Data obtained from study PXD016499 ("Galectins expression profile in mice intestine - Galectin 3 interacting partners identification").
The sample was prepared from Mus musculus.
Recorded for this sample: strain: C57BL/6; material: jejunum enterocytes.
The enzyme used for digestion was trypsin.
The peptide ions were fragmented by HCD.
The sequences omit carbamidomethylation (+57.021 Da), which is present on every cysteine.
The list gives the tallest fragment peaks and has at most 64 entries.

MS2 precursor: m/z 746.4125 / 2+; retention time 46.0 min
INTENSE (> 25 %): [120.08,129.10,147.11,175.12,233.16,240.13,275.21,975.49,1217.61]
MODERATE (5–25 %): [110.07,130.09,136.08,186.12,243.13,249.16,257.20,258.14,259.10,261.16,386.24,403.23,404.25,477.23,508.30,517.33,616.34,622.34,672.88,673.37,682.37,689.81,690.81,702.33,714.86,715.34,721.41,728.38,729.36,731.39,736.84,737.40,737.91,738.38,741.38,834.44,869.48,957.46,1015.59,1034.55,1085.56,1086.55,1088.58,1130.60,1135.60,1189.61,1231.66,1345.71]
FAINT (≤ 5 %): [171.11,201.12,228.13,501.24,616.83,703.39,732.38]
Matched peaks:
120.08 → F immonium
129.10 → y1-H2O
130.09 → y1-NH3
147.11 → y1
233.16 → a2
240.13 → int EK-H2O
243.13 → int IE
257.20 → y2-H2O
258.14 → int EK
261.16 → b2
275.21 → y2
386.24 → y3-H2O
404.25 → y3
477.23 → b4
508.30 → y8^2
517.33 → y4
616.34 → y10^2
672.88 → y11^2
737.40 → parent-H2O^2
737.91 → parent-NH3^2
957.46 → b8-H2O
975.49 → b8
1015.59 → y8
1088.58 → b9
1217.61 → b10
1231.66 → y10
1345.71 → b11
Shortlist: {"FLTDLRNDIEKK": "99%"}
Molecular formula: C66H110N18O21 | Intensity explained: 67% | From protein: SEC24 homolog D, COPII coat complex component (Sec24d, Q6NXL1) | Residues: 673-684 | Taxon: Mus musculus | Observed mass: 1490.810 Da